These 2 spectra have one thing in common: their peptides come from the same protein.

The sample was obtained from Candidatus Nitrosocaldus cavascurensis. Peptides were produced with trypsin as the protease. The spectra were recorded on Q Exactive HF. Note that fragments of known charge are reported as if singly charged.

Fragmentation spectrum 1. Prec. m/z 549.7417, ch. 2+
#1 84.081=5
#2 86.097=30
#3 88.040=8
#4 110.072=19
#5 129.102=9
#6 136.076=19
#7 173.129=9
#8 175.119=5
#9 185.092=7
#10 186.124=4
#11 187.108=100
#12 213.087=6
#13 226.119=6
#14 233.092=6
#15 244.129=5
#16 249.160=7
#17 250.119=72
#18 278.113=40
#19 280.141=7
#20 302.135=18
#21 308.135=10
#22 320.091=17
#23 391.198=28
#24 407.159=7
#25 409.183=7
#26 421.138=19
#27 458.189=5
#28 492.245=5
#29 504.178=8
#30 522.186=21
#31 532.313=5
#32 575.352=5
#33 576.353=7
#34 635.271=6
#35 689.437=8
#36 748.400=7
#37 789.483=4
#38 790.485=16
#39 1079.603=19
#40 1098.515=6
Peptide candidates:
- NYITTGM(+15.99)DPA (high, 99%)
Peaks accounted for:
#1 84.081=5 (none)
#2 86.097=30 (imm(L/I))
#3 88.040=8 (imm(D))
#4 110.072=19 (none)
#5 129.102=9 (none)
#6 136.076=19 (imm(Y))
#7 173.129=9 (none)
#8 175.119=5 (none)
#9 185.092=7 (int DP-CO)
#10 186.124=4 (none)
#11 187.108=100 (y2)
#12 213.087=6 (int DP)
#13 226.119=6 (none)
#14 233.092=6 (none)
#15 244.129=5 (none)
#16 249.160=7 (none)
#17 250.119=72 (a2)
#18 278.113=40 (b2)
#19 280.141=7 (none)
#20 302.135=18 (y3)
#21 308.135=10 (none)
#22 320.091=17 (int GM(+15.99)D)
#23 391.198=28 (b3)
#24 407.159=7 (int TTGM(+15.99))
#25 409.183=7 (none)
#26 421.138=19 (int TGM(+15.99)D)
#27 458.189=5 (none)
#28 492.245=5 (b4)
#29 504.178=8 (none)
#30 522.186=21 (none)
#31 532.313=5 (none)
#32 575.352=5 (none)
#33 576.353=7 (none)
#34 635.271=6 (none)
#35 689.437=8 (none)
#36 748.400=7 (none)
#37 789.483=4 (none)
#38 790.485=16 (none)
#39 1079.603=19 (none)
#40 1098.515=6 (none)

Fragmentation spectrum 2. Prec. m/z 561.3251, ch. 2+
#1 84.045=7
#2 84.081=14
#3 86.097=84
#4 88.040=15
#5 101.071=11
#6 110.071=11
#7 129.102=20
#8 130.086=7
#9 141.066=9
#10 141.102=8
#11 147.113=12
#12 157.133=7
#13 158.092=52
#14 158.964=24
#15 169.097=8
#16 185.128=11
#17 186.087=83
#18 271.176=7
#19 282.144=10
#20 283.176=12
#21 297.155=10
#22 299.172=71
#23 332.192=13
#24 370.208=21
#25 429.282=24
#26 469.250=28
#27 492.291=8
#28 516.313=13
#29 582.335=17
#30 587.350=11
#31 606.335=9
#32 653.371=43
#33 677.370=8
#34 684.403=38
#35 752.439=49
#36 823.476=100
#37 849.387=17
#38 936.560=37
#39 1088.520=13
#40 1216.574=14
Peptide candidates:
- NAIAVAIHNAK (high, 99%)
Peaks accounted for:
#1 84.045=7 (none)
#2 84.081=14 (imm(K-NH3))
#3 86.097=84 (imm(L/I))
#4 88.040=15 (none)
#5 101.071=11 (none)
#6 110.071=11 (imm(H))
#7 129.102=20 (y1-H2O)
#8 130.086=7 (y1-NH3)
#9 141.066=9 (none)
#10 141.102=8 (none)
#11 147.113=12 (y1)
#12 157.133=7 (int AI-CO)
#13 158.092=52 (a2)
#14 158.964=24 (none)
#15 169.097=8 (none)
#16 185.128=11 (int AI)
#17 186.087=83 (b2)
#18 271.176=7 (a3)
#19 282.144=10 (b3-NH3)
#20 283.176=12 (none)
#21 297.155=10 (none)
#22 299.172=71 (b3)
#23 332.192=13 (y3)
#24 370.208=21 (b4)
#25 429.282=24 (none)
#26 469.250=28 (y4)
#27 492.291=8 (none)
#28 516.313=13 (none)
#29 582.335=17 (y5)
#30 587.350=11 (none)
#31 606.335=9 (none)
#32 653.371=43 (y6)
#33 677.370=8 (none)
#34 684.403=38 (none)
#35 752.439=49 (y7)
#36 823.476=100 (y8)
#37 849.387=17 (none)
#38 936.560=37 (y9)
#39 1088.520=13 (none)
#40 1216.574=14 (none)

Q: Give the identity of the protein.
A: YNCE-like beta-propeller domain-containing protein (NCAV_0415, A0A2K5APS5).

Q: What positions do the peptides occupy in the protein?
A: NAIAVAIHNAK (128-138), NYITTGMDPA (397-406).

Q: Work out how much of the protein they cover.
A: The peptides cover 21 of the 716 residues, i.e. 3%.